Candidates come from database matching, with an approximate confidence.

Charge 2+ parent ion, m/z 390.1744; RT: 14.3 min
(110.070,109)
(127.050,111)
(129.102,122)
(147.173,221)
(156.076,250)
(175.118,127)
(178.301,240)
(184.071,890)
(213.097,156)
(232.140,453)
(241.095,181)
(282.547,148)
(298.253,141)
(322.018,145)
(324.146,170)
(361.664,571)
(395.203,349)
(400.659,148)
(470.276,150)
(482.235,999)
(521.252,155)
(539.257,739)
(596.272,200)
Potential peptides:
* GGS[Dehydrated]GGSYGR, 0.85
Modified residues: dehydration on S3
Formula: C31H46N12O12
Bond coverage: 7 of 8
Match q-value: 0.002
Species: Homo sapiens
Matched peaks: 482.235 y4+, 184.071 b3+, 539.257 y5+, 361.664 y8++, 232.140 y2+, 395.203 y3+, 156.076 a3+, 596.272 y6+, 241.095 b4+, 324.146 y7-H2O++, 213.097 a4+, 175.118 y1+, 127.050 internal-GS[Dehydrated]

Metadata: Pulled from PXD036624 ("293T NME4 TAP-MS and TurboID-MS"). Material from Homo sapiens was analysed. Recorded for this sample: strain: HEK293T; material: cells; treatment: bait: NME4. Digestion of the proteins employed trypsin. Data were collected with HCD fragmentation on Q Exactive HF.